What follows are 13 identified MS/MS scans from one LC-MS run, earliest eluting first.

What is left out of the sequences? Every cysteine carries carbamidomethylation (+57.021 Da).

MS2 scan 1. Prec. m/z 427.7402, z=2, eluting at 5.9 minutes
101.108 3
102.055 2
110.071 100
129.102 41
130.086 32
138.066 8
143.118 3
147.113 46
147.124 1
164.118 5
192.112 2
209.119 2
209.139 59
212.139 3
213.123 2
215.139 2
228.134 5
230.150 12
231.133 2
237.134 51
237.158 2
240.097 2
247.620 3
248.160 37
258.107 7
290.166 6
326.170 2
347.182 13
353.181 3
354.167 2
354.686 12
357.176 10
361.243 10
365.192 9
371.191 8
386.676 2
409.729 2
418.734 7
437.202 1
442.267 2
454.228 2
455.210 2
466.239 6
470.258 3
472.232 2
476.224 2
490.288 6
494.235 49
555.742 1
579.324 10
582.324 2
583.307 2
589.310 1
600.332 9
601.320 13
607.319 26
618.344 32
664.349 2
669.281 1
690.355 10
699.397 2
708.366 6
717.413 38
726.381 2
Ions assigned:
ion	m/z
immonium K	101.108
immonium E	102.055
immonium H	110.071
y1-H2O	129.102
y1-NH3	130.086
y1	147.113
a2	209.139
IT internal	215.139
VQ internal	228.134
y2-H2O	230.150
y2-NH3	231.133
b2	237.134
QE-H2O internal	240.097
b4++	247.620
y2	248.160
QE internal	258.107
b3-H2O	347.182
QEI-H2O internal	353.181
b6++	354.686
VQE internal	357.176
y3	361.243
b3	365.192
QEI internal	371.191
precursor-H2O++	418.734
a4	466.239
VQEI internal	470.258
b4-H2O	476.224
y4	490.288
b4	494.235
a5	579.324
b5-H2O	589.310
y5-H2O	600.332
y5-NH3	601.320
b5	607.319
y5	618.344
b6-H2O	690.355
y6-H2O	699.397
b6	708.366
y6	717.413
Putative peptide: HVQEITK
Posterior probability: 0.99
Next best: n/a
Monoisotopic mass: 853.4658 Da
Organism: Marchantia polymorpha
Neutral mass: 853.466 Da

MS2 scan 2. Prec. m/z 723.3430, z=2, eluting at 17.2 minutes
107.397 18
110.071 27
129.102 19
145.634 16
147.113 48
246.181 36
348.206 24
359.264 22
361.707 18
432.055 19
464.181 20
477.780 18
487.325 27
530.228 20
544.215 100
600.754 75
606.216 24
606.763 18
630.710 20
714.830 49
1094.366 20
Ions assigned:
ion	m/z
immonium H	110.071
y1-H2O	129.102
y1	147.113
y2	246.181
y3	359.264
y4	487.325
b9++	544.215
b10++	600.754
b5	606.216
precursor-NH3++	714.830
Putative peptide: (pyro)-QEHNNSEHQLVK
Posterior probability: 0.90
Next best: n/a
Monoisotopic mass: 1444.6695 Da
Organism: Marchantia polymorpha
Neutral mass: 1444.671 Da

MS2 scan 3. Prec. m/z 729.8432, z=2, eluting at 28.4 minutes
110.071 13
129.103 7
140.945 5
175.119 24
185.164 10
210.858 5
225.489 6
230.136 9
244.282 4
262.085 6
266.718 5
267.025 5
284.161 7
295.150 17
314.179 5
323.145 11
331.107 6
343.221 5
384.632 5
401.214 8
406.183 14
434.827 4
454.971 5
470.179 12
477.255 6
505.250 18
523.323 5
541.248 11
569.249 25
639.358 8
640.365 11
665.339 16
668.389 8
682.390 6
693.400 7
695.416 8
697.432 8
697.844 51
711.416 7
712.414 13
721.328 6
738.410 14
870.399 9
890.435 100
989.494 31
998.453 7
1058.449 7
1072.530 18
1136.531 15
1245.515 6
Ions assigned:
ion	m/z
immonium H	110.071
y1	175.119
a4	295.150
b4	323.145
y3	401.214
b8-H2O++	406.183
b5	470.179
b6-CH4SO	505.250
b6	569.249
precursor-CH4SO++	697.844
precursor-NH3++	721.328
y7	890.435
y8	989.494
y9	1136.531
Putative peptide: GAGHM(ox)VPYTQPER
Posterior probability: 0.90
Next best: n/a
Monoisotopic mass: 1457.6721 Da
Neutral mass: 1457.672 Da

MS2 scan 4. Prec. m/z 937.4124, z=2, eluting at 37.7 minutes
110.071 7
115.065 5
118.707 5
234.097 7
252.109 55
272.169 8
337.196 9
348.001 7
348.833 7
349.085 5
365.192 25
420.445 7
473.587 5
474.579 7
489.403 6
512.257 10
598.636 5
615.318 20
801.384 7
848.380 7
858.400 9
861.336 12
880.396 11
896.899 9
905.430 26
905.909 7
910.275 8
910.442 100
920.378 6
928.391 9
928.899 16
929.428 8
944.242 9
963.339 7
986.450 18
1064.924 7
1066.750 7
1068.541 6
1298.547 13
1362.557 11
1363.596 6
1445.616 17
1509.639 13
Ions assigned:
ion	m/z
immonium H	110.071
b3-H2O	234.097
b3	252.109
y2	272.169
a4	337.196
b4	365.192
b5	512.257
y6	615.318
y8	801.384
y9	858.400
y17++	880.396
precursor-H2O++	928.391
precursor-NH3++	928.899
y10	929.428
y11	986.450
b14-H2O	1298.547
y14	1362.557
y15	1509.639
Putative peptide: GGHIFNM(ox)DGAGADGNATPR
Posterior probability: 0.99
Next best: n/a
Monoisotopic mass: 1872.8173 Da
Neutral mass: 1872.810 Da

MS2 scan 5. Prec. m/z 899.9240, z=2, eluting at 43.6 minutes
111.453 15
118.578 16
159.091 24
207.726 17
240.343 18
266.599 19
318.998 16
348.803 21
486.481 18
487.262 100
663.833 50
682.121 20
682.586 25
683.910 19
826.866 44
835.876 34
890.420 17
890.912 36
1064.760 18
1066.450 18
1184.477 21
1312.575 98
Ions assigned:
ion	m/z
immonium W	159.091
y4	487.262
y10++	663.833
b13++	826.866
precursor-H2O++	890.912
b9	1184.477
b10	1312.575
Putative peptide: VEEDYRDNYKPGWK
Posterior probability: 0.90
Next best: n/a
Monoisotopic mass: 1797.8322 Da
Organism: Marchantia polymorpha
Neutral mass: 1797.833 Da

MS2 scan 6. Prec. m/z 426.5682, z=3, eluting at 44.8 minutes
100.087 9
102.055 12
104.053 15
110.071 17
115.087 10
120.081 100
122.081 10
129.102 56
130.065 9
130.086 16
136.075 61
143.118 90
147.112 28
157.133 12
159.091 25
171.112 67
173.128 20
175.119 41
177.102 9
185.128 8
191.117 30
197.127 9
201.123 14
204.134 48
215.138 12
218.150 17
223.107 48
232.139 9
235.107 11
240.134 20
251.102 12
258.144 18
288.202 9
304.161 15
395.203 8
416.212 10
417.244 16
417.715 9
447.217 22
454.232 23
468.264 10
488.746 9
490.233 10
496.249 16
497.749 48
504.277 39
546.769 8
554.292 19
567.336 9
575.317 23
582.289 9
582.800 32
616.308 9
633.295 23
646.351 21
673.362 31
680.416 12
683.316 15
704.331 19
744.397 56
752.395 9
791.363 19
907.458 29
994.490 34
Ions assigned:
ion	m/z
y1-H2O	129.102
y1-NH3	130.086
immonium Y	136.075
a2	143.118
y1	147.112
b2	171.112
LS-CO internal	173.128
LS internal	201.123
y2	204.134
SY-CO internal	223.107
YA internal	235.107
GLS-H2O internal	240.134
SY internal	251.102
GLS internal	258.144
y4	416.212
y8++	454.232
y9-H2O++	488.746
y9++	497.749
y10++	554.292
y11++	582.800
y6	673.362
y7	744.397
y8	907.458
y9	994.490
Putative peptide: LGLSYATRPDGK
Posterior probability: 0.99
Next best: n/a
Monoisotopic mass: 1276.6776 Da
Neutral mass: 1276.683 Da

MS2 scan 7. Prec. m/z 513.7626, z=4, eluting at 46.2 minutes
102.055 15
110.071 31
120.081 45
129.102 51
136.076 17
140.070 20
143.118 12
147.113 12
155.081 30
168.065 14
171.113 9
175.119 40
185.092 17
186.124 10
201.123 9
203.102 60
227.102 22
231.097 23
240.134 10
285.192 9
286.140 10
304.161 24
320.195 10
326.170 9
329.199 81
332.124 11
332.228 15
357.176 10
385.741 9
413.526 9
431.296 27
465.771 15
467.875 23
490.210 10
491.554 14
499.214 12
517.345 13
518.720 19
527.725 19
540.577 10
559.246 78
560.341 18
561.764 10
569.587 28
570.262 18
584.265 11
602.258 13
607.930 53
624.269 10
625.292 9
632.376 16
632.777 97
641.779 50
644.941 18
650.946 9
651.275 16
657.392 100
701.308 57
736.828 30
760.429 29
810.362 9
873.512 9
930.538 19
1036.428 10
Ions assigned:
ion	m/z
a1	102.055
immonium H	110.071
y1-H2O	129.102
y1	147.113
b3-H2O++	185.092
b2-H2O	240.134
VGK internal	285.192
GLD internal	286.140
y6-H2O++	320.195
DLP internal	326.170
y6++	329.199
y3	332.228
AGLD internal	357.176
y7++	385.741
y4	431.296
b9-H2O++	490.210
b9++	499.214
b10-H2O++	518.720
b10++	527.725
y5	560.341
b11++	584.265
b12-H2O++	632.777
b12++	641.779
y6	657.392
b10-H2O	1036.428
Putative peptide: EKEEHSDAAGLDLPEVGKK
Posterior probability: 0.99
Next best: n/a
Monoisotopic mass: 2051.0171 Da
Organism: Marchantia polymorpha
Neutral mass: 2051.021 Da

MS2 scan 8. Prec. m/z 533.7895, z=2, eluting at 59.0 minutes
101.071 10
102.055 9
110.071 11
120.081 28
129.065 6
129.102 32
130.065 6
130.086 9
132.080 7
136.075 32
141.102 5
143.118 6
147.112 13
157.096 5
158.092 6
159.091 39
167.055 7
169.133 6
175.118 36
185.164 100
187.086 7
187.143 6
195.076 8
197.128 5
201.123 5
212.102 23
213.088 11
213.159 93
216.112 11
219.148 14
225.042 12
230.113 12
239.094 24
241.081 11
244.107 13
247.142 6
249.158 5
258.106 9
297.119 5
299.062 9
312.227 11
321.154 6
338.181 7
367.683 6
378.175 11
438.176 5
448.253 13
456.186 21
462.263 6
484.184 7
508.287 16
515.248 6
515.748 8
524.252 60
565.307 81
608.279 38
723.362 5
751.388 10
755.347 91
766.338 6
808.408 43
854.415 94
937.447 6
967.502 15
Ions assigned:
ion	m/z
immonium F	120.081
y1-NH3	158.092
y1	175.118
a2	185.164
b2	213.159
y4-NH3++	216.112
VF-CO internal	219.148
VF internal	247.142
b3	312.227
y6++	378.175
y4	448.253
y5	608.279
y6	755.347
y7	854.415
y8	967.502
Putative peptide: VLVFCTTAR
Posterior probability: 0.99
Next best: n/a
Monoisotopic mass: 1065.5641 Da
Neutral mass: 1065.564 Da
Probably co-isolated: QEGWGGLYR, 2+, precursor 533.26. Ions: b2 258.106, y2 338.181, y4 508.287, y5 565.307, y6 751.388, y7 808.408, y8 937.447

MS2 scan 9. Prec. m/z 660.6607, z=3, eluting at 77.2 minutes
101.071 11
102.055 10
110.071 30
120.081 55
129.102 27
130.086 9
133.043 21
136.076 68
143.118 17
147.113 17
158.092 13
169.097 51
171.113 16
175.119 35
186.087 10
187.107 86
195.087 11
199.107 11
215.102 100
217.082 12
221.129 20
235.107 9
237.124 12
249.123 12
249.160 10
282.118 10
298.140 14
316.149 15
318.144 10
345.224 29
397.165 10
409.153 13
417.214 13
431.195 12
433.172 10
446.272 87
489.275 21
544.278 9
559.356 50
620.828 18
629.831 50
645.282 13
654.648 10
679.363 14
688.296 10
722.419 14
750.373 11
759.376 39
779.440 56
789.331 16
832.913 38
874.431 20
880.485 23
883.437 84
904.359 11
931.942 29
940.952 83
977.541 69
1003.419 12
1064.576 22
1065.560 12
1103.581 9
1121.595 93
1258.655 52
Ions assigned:
ion	m/z
immonium H	110.071
immonium F	120.081
immonium C(cam)	133.043
immonium Y	136.076
GI-CO internal	143.118
y1-NH3	158.092
GI internal	171.113
y1	175.119
a2	187.107
HG internal	195.087
PT internal	199.107
b2	215.102
DT internal	217.082
TF-CO internal	221.129
TF internal	249.123
HGS internal	282.118
b3-H2O	298.140
b3	316.149
y3	345.224
CVH internal	397.165
TFC internal	409.153
y4	446.272
y9++	489.275
y5	559.356
y12-H2O++	620.828
y12++	629.831
y13++	679.363
y6	722.419
y14-H2O++	750.373
y14++	759.376
y7	779.440
y15++	832.913
y16-H2O++	874.431
y8	880.485
y16++	883.437
y17-H2O++	931.942
y17++	940.952
y9	977.541
y10	1064.576
y11-H2O	1103.581
y11	1121.595
y12	1258.655
Putative peptide: VDTFCVHGSPTGYITGIR
Posterior probability: 0.99
Next best: n/a
Monoisotopic mass: 1978.9571 Da
Neutral mass: 1978.960 Da

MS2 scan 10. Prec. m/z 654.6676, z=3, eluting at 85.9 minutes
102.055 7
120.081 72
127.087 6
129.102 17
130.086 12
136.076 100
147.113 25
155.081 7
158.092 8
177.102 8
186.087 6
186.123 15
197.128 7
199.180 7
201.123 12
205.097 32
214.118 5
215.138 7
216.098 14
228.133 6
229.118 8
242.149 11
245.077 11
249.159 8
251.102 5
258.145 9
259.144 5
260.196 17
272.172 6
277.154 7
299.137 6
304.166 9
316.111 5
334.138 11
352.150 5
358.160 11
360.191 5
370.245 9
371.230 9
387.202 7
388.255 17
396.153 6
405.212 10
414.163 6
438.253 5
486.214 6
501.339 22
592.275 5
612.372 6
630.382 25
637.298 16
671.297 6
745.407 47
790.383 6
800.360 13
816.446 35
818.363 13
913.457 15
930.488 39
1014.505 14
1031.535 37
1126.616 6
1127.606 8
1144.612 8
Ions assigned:
ion	m/z
immonium E	102.055
immonium F	120.081
y1-H2O	129.102
y1-NH3	130.086
immonium Y	136.076
y1	147.113
NA-CO internal	158.092
a2	177.102
NA internal	186.087
LT-H2O internal	197.128
VT internal	201.123
b2	205.097
LT internal	215.138
TN internal	216.098
LQ internal	242.149
DE internal	245.077
YL-CO internal	249.159
SY internal	251.102
GVT internal	258.145
y2	260.196
YL internal	277.154
b3	304.166
ADE internal	316.111
TSY-H2O internal	334.138
TSY internal	352.150
DEL internal	358.160
y3-H2O	370.245
y3-NH3	371.230
b4-H2O	387.202
y3	388.255
SYY-H2O internal	396.153
b4	405.212
SYY internal	414.163
y4	501.339
y5-H2O	612.372
y5	630.382
b6-H2O	637.298
y6	745.407
b7-H2O	800.360
y7	816.446
b7	818.363
y8	930.488
y9	1031.535
y10-H2O	1126.616
y10	1144.612
Putative peptide: FGVTSYYLTNADELQIK
Posterior probability: 0.99
Next best: n/a
Monoisotopic mass: 1960.9782 Da
Neutral mass: 1960.981 Da

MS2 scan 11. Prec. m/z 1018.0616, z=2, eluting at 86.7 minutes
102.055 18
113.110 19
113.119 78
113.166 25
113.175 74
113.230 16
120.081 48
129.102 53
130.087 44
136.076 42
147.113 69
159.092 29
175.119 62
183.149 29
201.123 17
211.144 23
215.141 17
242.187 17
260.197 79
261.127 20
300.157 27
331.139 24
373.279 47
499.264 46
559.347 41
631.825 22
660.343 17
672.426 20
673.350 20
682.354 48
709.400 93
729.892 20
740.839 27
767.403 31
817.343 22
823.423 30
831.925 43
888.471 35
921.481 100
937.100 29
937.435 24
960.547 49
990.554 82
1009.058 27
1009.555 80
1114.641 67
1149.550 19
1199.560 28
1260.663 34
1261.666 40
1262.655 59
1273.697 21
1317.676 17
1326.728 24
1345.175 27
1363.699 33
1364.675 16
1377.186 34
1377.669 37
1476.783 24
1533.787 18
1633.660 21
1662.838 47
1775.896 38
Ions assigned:
ion	m/z
immonium E	102.055
y1-H2O	129.102
y1-NH3	130.087
y1	147.113
PI-CO internal	183.149
a2	201.123
PI internal	211.144
LT internal	215.141
y2-H2O	242.187
y2	260.197
LGE internal	300.157
y3	373.279
b4	499.264
y5	559.347
b12++	631.825
y6	672.426
b13-H2O++	673.350
b13++	682.354
b6	709.400
b14-H2O++	729.892
b15++	767.403
b16-NH3++	823.423
b16++	831.925
b17++	888.471
b8	921.481
y18++	960.547
precursor-H2O++	1009.058
precursor-NH3++	1009.555
y11	1114.641
b11	1149.550
b12	1262.655
y13	1326.728
b13	1363.699
b14	1476.783
b15	1533.787
b16	1662.838
b17	1775.896
Putative peptide: DINRPIPDGGNLTLGELLK
Posterior probability: 0.99
Next best: n/a
Monoisotopic mass: 2034.1110 Da
Organism: Marchantia polymorpha
Neutral mass: 2034.109 Da

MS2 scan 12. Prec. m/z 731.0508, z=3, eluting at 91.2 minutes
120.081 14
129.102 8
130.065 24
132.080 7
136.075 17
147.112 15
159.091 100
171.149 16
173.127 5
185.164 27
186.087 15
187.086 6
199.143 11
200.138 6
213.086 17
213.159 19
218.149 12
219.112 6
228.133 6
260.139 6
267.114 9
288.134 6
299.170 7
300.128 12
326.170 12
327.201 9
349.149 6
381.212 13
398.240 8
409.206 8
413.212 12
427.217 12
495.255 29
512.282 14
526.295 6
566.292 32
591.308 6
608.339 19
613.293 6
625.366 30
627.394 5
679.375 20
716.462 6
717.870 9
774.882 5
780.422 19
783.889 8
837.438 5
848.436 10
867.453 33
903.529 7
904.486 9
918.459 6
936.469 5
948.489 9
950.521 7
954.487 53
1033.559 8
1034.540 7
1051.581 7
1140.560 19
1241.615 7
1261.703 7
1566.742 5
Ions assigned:
ion	m/z
y1-H2O	129.102
immonium Y	136.075
y1	147.112
immonium W	159.091
a2	185.164
NA internal	186.087
y2-H2O	200.138
PD internal	213.086
b2	213.159
y2	218.149
LN internal	228.133
TW-CO internal	260.139
TW internal	288.134
LNA internal	299.170
NAN internal	300.128
IPD internal	326.170
b3	327.201
ANY internal	349.149
y3	381.212
b4	398.240
LNAN internal	413.212
PDLT internal	427.217
y4	495.255
b5	512.282
y5	566.292
b6-NH3	608.339
PDLTW internal	613.293
b6	625.366
y6	679.375
y14-H2O++	774.882
y7	780.422
y14++	783.889
b8	837.438
y8	867.453
y9-H2O	936.469
b9	950.521
y9	954.487
b10-H2O	1033.559
b10-NH3	1034.540
b10	1051.581
y10	1140.560
y11	1241.615
Putative peptide: VLNANIPDLTWSSTLANYAK
Posterior probability: 0.99
Next best: n/a
Monoisotopic mass: 2190.1321 Da
Organism: Marchantia polymorpha
Neutral mass: 2190.131 Da

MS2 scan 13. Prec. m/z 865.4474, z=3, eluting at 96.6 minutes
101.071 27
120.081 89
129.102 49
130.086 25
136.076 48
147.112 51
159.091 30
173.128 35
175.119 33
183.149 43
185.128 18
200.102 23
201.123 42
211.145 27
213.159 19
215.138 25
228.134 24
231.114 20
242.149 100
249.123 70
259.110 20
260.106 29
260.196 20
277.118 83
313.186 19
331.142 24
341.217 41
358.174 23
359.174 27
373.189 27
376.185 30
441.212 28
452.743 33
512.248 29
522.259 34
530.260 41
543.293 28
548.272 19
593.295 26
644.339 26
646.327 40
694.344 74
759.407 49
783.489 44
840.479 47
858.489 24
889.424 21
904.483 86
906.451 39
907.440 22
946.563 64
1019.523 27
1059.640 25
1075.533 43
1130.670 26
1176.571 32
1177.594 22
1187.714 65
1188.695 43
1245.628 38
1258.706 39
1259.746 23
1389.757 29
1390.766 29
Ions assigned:
ion	m/z
immonium Q	101.071
immonium F	120.081
y1-H2O	129.102
y1-NH3	130.086
y1	147.112
a2	249.123
b2-H2O	259.110
y2	260.196
b2	277.118
LAQ internal	313.186
AMQ internal	331.142
b3-H2O	358.174
MQV internal	359.174
b3	376.185
y8++	452.743
y4	522.259
b5-H2O	530.260
b5	548.272
y5	593.295
y6	694.344
y8-CH4SO	840.479
y8	904.483
b9	1019.523
y10	1075.533
Putative peptide: EFVTAMQVISLAQTGNPITADM(ox)LK
Posterior probability: 0.99
Next best: n/a
Monoisotopic mass: 2593.3132 Da
Neutral mass: 2593.320 Da
Probably co-isolated: GAIVMAGAIYPIVDVLK, 2+, precursor 865.50. Ions: b3 242.149, b4 341.217, b6 543.293, y8 946.563, y9 1059.640

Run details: Species of origin: Marchantia polymorpha. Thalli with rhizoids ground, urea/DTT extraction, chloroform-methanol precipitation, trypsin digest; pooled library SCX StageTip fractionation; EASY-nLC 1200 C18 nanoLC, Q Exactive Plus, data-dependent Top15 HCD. Conditions of this sample: run type: fraction series; material: thallus with rhizoids; pooled conditions: Tak-1, Tak-2, Mpfer-1, Mpmri-1; extract: strong cation exchange fractionation; fraction: SCX fraction 8. Digested with trypsin. Peptides were fragmented with HCD and the spectra were recorded on Q Exactive Plus.